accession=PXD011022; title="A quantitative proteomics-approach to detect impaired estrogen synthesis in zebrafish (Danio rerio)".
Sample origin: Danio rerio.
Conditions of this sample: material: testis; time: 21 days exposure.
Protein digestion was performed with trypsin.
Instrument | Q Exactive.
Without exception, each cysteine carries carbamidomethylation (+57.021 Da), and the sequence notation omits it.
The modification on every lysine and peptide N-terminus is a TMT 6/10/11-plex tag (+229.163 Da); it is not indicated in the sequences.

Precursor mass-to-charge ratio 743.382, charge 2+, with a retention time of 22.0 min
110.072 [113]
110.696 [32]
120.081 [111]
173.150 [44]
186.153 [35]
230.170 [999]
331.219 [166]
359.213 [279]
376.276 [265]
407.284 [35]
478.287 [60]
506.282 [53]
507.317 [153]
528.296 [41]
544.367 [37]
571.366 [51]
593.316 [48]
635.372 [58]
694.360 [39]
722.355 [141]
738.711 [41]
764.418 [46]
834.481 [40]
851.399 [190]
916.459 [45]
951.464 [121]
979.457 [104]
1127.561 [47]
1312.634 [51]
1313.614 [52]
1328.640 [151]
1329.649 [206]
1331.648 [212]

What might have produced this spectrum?
EFSEEQMK, high

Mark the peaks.
- 120.08: Imm-F
- 230.17: whole tag
- 331.22: a_1
- 359.21: b_1
- 376.28: y_1
- 478.29: a_2
- 506.28: b_2
- 507.32: y_2
- 593.32: b_3
- 635.37: y_3
- 694.36: a_4
- 722.36: b_4
- 764.42: y_4
- 851.40: b_5
- 951.46: a_6
- 979.46: b_6
- 1127.56: y_7

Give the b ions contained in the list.
b1, b2, b3, b4, b5 and b6.

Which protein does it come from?
Transgelin (tagln2, Q6TGT5), residues 160 to 167.